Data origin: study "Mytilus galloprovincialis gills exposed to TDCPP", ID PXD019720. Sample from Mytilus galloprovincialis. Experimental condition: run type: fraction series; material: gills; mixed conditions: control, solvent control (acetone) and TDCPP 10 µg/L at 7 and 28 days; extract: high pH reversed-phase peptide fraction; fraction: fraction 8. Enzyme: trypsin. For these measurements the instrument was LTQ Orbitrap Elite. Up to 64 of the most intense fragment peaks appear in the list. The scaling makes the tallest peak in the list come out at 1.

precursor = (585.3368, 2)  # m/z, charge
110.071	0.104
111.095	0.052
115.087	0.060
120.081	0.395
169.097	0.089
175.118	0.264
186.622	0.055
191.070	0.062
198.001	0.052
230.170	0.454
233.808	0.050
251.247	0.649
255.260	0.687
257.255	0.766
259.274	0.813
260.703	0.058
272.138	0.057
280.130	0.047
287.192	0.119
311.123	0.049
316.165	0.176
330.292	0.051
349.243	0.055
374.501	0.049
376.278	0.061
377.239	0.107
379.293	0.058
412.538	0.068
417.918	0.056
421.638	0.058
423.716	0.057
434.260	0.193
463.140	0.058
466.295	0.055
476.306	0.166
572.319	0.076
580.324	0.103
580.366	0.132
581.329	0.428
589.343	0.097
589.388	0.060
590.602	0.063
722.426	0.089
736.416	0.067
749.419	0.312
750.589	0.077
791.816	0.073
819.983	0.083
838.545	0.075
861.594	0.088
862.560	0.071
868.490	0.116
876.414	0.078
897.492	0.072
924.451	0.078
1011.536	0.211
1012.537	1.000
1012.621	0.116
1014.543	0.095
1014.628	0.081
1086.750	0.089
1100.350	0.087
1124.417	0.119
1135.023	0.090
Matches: {"[TMT6plex]-GFFPAFVR": "fairly high"}
Modifications: a TMT 6/10/11-plex tag on the N-terminus | Chemical formula: C56[13C]4H85N12[15N]O11 | Monoisotopic mass: 1168.6596 Da | Error: -0.5 ppm | Share of listed intensity explained: 23% | Bonds covered: 5 of 7 | Source protein: Solute carrier family 25 (Mitochondrial dicarboxylate transporter), member 10 (MGAL_10B061948, A0A8B6BRX3) | Location: 254-261 | Neutral mass: 1168.659 Da
Ion assignments:
immonium F 120.081
y1 175.118
tag ion 230.170
b1 287.192
b2 434.260
y5-17 572.319
b3 581.329
y5 589.343
y6 736.416
b5 749.419